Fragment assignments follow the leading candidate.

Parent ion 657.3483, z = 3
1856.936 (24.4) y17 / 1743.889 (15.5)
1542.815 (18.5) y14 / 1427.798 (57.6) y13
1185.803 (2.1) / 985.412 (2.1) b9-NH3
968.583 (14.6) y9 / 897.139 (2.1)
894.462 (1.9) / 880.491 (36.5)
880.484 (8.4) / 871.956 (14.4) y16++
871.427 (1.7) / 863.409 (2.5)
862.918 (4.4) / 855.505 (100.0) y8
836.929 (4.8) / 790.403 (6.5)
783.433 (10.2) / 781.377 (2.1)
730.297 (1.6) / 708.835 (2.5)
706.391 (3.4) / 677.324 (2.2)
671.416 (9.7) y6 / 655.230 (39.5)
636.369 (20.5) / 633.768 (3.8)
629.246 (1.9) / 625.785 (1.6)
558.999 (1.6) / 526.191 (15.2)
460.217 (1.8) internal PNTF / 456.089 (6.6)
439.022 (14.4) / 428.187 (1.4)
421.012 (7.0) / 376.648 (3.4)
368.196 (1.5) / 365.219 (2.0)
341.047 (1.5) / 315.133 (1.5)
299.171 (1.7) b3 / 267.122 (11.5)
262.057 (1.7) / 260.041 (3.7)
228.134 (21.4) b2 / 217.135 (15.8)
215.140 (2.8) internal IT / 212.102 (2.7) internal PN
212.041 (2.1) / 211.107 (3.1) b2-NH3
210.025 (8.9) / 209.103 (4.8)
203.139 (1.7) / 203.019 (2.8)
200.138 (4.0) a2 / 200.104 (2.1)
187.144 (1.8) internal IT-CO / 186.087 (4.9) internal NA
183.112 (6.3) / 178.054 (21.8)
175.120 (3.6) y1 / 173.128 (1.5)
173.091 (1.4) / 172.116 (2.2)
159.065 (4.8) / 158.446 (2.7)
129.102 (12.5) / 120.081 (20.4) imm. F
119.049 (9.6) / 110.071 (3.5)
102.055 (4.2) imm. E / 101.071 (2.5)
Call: INAEDPNTFLPSPGKITR
P(correct): 99%
Mods: none
Molecular formula: C87H140N24O28
Theoretical neutral mass: 1969.0269 Da
Observed mass: 1969.023 Da
Residues the ladder does not order: P6-F9, P11-S12, P13-T17

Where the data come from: Organism: Escherichia coli. Recorded for this sample: strain: chi1488 (minicell-producing); material: minicells (cell poles); extract: anti-GFP pull-down of MS2-GFP-bound RNA, on-bead tryptic digest. Digested with trypsin. Measurements were performed with Q Exactive Plus as the instrument. Fragment m/z values are singly charged equivalents where a charge could be assigned, and as recorded otherwise.